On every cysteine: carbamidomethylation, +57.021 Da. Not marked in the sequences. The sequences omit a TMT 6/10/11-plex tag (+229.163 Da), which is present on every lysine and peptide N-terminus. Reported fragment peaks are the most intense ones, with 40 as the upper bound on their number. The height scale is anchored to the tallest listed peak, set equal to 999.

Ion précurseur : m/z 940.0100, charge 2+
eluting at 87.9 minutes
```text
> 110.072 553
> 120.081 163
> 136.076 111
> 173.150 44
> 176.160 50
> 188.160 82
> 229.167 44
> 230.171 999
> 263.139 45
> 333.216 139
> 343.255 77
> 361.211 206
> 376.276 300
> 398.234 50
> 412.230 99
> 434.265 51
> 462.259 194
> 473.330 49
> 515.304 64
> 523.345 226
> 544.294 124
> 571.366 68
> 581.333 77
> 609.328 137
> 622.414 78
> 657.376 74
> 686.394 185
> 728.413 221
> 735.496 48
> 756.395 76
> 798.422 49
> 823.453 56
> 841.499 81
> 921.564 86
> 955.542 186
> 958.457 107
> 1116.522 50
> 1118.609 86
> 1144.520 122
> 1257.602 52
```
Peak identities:
m/z 376.276: y1
m/z 523.345: y2
m/z 622.414: y3
m/z 735.496: y4
m/z 921.564: y6
m/z 361.211: b1
m/z 462.259: b2
m/z 609.328: b3
m/z 756.395: b4
m/z 958.457: b6
m/z 1144.520: b8
m/z 1257.602: b9
m/z 333.216: a1
m/z 434.265: a2
m/z 581.333: a3
m/z 1116.522: a8
m/z 120.081: immonium F
m/z 230.171: tag ion
ID: MTFFSDGELVFK (very high, 99%)
Molecular formula: C83[13C]8H137N15[15N]2O23S
Calculated mass: 1878.0003 Da
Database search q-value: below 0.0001
Measured neutral mass: 1878.005 Da

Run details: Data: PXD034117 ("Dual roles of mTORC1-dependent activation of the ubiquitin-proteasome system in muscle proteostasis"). Species: Mus musculus. Sample details: material: skeletal muscle. The digest was prepared with trypsin. What were the spectra measured on? Q Exactive HF.